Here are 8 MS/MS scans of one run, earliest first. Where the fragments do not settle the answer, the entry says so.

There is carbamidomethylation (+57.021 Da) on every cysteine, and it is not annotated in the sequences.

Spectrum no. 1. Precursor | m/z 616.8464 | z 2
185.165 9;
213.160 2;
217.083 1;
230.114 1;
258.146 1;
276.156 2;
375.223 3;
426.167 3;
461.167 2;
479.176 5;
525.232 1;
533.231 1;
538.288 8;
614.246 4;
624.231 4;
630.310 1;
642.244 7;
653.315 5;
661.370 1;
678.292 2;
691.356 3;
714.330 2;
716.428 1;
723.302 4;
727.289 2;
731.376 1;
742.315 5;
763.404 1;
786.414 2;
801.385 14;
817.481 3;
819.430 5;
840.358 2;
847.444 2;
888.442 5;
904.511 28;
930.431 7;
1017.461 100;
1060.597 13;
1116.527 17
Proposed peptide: TAGVSTTDLIVR
How sure: strong
Molecular formula: C52H93N15O19
Intensity explained: 17%
Marked peaks:
- b3, 230.114
- y6, 716.428
- y7, 817.481
- y8, 904.511
- y10, 1060.597

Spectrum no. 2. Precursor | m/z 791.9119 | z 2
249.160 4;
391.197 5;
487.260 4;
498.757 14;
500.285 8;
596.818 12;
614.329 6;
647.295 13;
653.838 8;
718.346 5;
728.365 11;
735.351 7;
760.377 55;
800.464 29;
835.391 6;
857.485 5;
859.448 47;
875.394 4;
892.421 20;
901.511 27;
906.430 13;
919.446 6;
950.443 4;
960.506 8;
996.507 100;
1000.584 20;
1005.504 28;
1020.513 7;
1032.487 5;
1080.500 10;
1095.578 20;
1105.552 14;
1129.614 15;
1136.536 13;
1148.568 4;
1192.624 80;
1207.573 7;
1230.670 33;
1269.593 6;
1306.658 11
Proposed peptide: LYNPVHVLCGTPGR
How sure: very strong
Molecular formula: C70H111N21O19S
Intensity explained: 54%
Marked peaks:
- a2, 249.160
- b3, 391.197
- y5, 487.260
- y9++, 498.757
- y11++, 596.818
- y6, 647.295
- y12++, 653.838
- y7, 760.377
- y8, 859.448
- y9, 996.507
- y10, 1095.578
- y11, 1192.624
- y12, 1306.658

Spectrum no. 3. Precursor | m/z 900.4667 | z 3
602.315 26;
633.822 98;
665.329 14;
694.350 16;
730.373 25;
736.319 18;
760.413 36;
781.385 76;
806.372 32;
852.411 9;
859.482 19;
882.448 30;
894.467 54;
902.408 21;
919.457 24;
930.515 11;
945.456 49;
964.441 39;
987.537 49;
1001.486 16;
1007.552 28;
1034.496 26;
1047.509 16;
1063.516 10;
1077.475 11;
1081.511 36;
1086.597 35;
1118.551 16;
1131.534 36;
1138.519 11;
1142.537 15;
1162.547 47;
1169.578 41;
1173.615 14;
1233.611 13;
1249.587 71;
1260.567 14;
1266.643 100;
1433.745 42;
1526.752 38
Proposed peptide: AHGAVGPVAVAGVSPYPPAVGDGAPSDVGK
How sure: strong
Molecular formula: C120H187N33O38
Intensity explained: 54%
Marked peaks:
- y6, 602.315
- y14++, 633.822
- y8, 730.373
- b9, 760.413
- b10, 859.482
- prec-H2O+++, 894.467
- y10, 902.408
- b11, 930.515
- b12, 987.537
- y11, 1001.486
- b13, 1086.597
- y13, 1169.578
- b14, 1173.615
- y14-NH3, 1249.587
- y14, 1266.643
- b16, 1433.745
- y16, 1526.752

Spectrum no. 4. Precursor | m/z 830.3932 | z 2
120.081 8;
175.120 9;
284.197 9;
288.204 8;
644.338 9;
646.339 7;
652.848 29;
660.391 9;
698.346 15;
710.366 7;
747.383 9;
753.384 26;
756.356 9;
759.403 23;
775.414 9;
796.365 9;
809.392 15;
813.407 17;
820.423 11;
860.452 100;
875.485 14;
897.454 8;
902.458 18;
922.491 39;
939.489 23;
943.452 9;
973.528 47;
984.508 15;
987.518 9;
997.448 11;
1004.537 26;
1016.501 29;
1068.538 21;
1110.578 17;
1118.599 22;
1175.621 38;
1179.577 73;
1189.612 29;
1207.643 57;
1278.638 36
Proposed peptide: SDFGGQELQM(+15.99)YLQK
How sure: weak
Marked peaks:
- imm. F, 120.081
- y5, 698.346
- y6-NH3, 809.392
- y7, 939.489
- y8-CH4SO, 1004.537
- y8, 1068.538
- y9-NH3, 1179.577

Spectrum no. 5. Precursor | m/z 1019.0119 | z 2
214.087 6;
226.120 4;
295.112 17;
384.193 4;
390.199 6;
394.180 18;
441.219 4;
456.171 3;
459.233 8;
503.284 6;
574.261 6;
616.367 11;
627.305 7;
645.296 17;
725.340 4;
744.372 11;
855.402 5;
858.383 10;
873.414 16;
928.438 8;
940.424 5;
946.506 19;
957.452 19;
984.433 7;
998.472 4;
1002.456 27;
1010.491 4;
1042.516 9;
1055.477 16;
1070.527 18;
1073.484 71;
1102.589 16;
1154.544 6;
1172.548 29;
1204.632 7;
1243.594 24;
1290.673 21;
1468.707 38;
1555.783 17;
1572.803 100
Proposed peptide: FM(+15.99)VAPGQSTGVCAVLINEK
How sure: very strong
Molecular formula: C88H145N23O28S2
Intensity explained: 38%
Marked peaks:
- int(APG), 226.120
- b2, 295.112
- y3, 390.199
- b3, 394.180
- y4, 503.284
- y5, 616.367
- y8, 946.506
- prec-NH3++, 1010.491
- y10, 1102.589
- y12, 1290.673
- y15-NH3, 1555.783
- y15, 1572.803

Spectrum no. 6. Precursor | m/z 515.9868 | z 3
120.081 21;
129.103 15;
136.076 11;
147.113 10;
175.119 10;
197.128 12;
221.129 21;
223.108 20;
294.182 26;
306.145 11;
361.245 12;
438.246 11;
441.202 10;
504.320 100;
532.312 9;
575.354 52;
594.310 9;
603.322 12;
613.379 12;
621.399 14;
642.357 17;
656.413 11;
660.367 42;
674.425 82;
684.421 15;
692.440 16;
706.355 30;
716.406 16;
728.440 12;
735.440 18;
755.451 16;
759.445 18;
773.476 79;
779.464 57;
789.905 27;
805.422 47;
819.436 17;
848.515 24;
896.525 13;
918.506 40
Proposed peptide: TFSKPVIVVAPLFK
How sure: strong
Molecular formula: C77H124N16O17
Intensity explained: 48%
Marked peaks:
- imm. F, 120.081
- y1-H2O, 129.103
- y1, 147.113
- a2, 221.129
- y2, 294.182
- y4, 504.320
- y5, 575.354
- b6-H2O, 642.357
- b6, 660.367
- y6, 674.425
- b7-H2O, 755.451
- prec++, 773.476
Looks chimeric with: SYSPSQISAFILTK, charge 3, m/z 514.61; its peaks: y3 361.245, y5 621.399, y6 692.440, y7 779.464

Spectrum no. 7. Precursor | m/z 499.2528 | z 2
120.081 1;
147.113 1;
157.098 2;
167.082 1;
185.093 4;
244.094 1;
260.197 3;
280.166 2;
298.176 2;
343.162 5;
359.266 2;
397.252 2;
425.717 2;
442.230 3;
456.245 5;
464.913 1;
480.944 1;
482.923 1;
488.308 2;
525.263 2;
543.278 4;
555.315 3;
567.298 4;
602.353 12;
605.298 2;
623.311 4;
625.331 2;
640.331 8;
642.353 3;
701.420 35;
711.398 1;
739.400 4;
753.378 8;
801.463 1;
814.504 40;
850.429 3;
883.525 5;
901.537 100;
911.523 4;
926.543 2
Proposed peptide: FPWAMFAK
How sure: strong
Molecular formula: C51H68N10O9S
Intensity explained: 6%
Marked peaks:
- imm. F, 120.081
- y1, 147.113
- y7++, 425.717
- y5, 567.298
- y6, 753.378
- y7, 850.429

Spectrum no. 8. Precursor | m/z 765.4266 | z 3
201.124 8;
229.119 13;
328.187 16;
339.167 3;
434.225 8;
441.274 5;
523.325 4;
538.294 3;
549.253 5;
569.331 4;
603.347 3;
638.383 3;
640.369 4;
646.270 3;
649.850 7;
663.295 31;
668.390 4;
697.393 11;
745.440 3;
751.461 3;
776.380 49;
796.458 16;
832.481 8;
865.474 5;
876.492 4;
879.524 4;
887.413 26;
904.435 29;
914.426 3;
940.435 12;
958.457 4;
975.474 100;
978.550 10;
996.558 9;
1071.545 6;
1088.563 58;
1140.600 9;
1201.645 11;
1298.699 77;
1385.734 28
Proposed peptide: DLVLQAGVLSPLLAQLNDSEAK
How sure: very strong
Molecular formula: C101H172N26O34
Intensity explained: 85%
Marked peaks:
- a2, 201.124
- b2, 229.119
- b3, 328.187
- y4, 434.225
- b4, 441.274
- int(PLLAQ), 523.325
- y5, 549.253
- b5, 569.331
- b6, 640.369
- y6-NH3, 646.270
- y12++, 649.850
- y6, 663.295
- b7, 697.393
- y7, 776.380
- b8, 796.458
- y8-NH3, 887.413
- y8, 904.435
- y9-NH3, 958.457
- y9, 975.474
- y10, 1088.563
- y11, 1201.645
- y12, 1298.699
- y13, 1385.734

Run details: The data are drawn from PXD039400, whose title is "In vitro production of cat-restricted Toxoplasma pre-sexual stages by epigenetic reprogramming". Species in the dataset: Homo sapiens and Toxoplasma gondii RH. Infected human fibroblasts were lysed in cell lysis buffer. Proteins were stacked on a NuPAGE gel and digested in-gel with trypsin. NanoLC-MS/MS used a 200 cm µPAC column, a 360-min gradient and a Q Exactive HF. Experimental condition: strain: RH AP2XII-1 mAID / AP2XI-2 mAID; material: infected human foreskin fibroblast cells; genotype: AP2XII-1 and AP2XI-2 conditional double knockdown (auxin-inducible degron); treatment: indole-3-acetic acid (AP2 depletion); time: 48 h; medium: DMEM with 10% fetal bovine serum. Proteins were subjected to digestion with trypsin. Spectra were acquired on Q Exactive HF.